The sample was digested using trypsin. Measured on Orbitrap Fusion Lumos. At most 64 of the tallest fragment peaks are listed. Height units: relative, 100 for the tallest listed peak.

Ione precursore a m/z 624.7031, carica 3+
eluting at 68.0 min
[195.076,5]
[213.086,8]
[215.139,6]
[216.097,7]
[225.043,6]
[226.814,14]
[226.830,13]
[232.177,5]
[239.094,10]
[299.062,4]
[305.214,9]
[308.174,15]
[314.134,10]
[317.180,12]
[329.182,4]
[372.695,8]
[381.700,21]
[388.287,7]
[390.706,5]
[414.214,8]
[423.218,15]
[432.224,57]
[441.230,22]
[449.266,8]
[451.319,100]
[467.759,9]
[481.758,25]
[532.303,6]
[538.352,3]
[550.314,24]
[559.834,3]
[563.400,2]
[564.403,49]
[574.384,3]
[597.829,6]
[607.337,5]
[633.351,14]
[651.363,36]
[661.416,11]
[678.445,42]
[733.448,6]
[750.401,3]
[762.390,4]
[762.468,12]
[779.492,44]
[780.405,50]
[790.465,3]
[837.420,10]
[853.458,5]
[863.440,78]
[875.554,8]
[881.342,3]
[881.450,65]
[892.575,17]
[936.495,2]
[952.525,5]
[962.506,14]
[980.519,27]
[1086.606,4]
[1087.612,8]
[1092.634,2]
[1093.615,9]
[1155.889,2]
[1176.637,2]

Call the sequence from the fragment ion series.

With a charge of 3+, the precursor at m/z 624.7031 amounts to 1871.087 Da as a neutral molecule.

Take water plus a proton (19.018) as the start and read the y series from the C-terminus:
y1 451.319: +432.301 = K(+304.21)
y2 564.403: +113.084 = L/I
y3 678.445: +114.042 = N
y4 779.492: +101.047 = T
y5 892.575: +113.083 = L/I
What remains between the final y ion and the whole peptide (MH+)? 979.52 = a gap, not read here

Series: b; read from: N-terminus; start: a proton (1.007):
b2 449.266: +448.259 = possibly G + S, after taking off the terminal +304.21 (order not shown)
b3 550.314: +101.048 = T
b4 651.363: +101.049 = T
b5 780.405: +129.042 = E
b6 881.450: +101.045 = T
b7 980.519: +99.069 = V

What the steps support is {448.259}TTETVLTNLK[TMTpro]; they leave the rest open. L stands for leucine or isoleucine, which have the same mass.

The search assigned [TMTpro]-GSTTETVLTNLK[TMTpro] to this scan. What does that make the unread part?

448.259 = [TMTpro]-GS (calculated 448.261)
The whole peptide comes to 1871.086 Da, against 1871.087 measured.

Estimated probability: 99%
What each peak is:
215.139  int LT
216.097  int TN
305.214  whole tag
329.182  int LTN
449.266  b2
451.319  y1
532.303  b3-H2O
550.314  b3
564.403  y2
633.351  b4-H2O
651.363  b4
661.416  y3-NH3
678.445  y3
762.390  b5-H2O
762.468  y4-NH3
779.492  y4
780.405  b5
853.458  a6
863.440  b6-H2O
875.554  y5-NH3
881.450  b6
892.575  y5
952.525  a7
962.506  b7-H2O
980.519  b7
1176.637  b9-H2O